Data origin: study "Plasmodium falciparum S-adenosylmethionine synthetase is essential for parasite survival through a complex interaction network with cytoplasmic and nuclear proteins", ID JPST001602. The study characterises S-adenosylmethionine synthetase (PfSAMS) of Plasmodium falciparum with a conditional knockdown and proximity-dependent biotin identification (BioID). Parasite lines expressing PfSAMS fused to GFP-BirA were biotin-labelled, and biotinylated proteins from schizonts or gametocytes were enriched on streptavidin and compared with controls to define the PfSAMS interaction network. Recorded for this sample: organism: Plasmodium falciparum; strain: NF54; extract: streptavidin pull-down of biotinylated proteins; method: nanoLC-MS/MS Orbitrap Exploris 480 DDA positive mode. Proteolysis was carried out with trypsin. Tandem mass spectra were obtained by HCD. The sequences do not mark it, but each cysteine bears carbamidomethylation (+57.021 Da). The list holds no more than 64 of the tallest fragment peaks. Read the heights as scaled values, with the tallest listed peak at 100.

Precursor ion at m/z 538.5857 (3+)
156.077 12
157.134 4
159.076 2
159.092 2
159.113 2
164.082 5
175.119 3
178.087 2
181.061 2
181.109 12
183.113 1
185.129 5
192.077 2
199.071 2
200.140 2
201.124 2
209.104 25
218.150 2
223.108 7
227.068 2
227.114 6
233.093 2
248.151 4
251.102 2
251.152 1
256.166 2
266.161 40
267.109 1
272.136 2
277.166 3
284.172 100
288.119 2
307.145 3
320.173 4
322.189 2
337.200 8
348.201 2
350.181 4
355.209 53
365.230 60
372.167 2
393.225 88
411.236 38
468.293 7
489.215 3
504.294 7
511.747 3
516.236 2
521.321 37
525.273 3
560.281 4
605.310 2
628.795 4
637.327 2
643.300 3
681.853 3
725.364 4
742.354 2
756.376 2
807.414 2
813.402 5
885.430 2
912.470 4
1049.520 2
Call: EDISFHEIAQHCK, strong, 90%
Modifications: only the fixed ones
Formula: C69H104N20O23S
Theoretical neutral mass: 1612.7304 Da
Error: +3.0 ppm
Share of listed intensity explained: 3%
Matched peaks:
227.068	b2-H2O+
307.145	y2+
511.747	y8++
628.795	y10++
643.300	y5+
756.376	y6+
885.430	y7+